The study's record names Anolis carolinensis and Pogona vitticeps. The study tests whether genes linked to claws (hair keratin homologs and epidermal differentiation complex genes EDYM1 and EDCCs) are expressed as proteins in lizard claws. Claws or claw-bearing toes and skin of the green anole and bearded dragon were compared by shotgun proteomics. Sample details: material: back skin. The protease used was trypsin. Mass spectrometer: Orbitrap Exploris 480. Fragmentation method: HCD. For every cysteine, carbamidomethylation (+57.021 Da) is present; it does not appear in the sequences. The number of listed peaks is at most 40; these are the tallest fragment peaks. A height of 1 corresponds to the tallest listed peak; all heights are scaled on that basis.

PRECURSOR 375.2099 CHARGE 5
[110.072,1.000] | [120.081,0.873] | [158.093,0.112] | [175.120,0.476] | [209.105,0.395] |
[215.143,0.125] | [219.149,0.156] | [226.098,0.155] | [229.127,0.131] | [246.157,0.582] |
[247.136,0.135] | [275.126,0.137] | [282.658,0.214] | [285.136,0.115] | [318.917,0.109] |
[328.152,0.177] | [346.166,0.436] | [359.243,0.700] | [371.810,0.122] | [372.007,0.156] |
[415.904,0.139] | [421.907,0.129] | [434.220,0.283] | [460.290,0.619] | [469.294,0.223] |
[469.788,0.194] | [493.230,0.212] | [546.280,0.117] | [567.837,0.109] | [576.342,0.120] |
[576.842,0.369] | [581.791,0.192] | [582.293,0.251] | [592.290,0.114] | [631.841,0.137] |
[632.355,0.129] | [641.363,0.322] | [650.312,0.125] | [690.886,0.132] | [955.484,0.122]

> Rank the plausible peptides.
AHHFVEDVARHLTLAR (confidence 90%)

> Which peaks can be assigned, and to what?
110.072 → immonium H
120.081 → immonium F
158.093 → y1-NH3
175.120 → y1
209.105 → b2
229.127 → y2-NH3
246.157 → y2
275.126 → internal HH
285.136 → internal HF
328.152 → b3-H2O
346.166 → b3
359.243 → y3
460.290 → y4
469.294 → y8++
493.230 → b4
576.342 → y10++
581.791 → b10++
582.293 → b10++ M+1
592.290 → b5
631.841 → y11-H2O++
632.355 → y11-NH3++
650.312 → b11++

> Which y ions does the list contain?
y1, y2, y3, y4, y8 and y10.

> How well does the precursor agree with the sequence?
The computed m/z is 375.2056; the error is therefore +11.6 ppm.

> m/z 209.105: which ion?
The peak at m/z 209.105 comes from b2, that is, the first 2 residues (AH), charge 1+.

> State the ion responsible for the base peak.
The ion at m/z 110.072 is immonium H, corresponding to the immonium ion of histidine.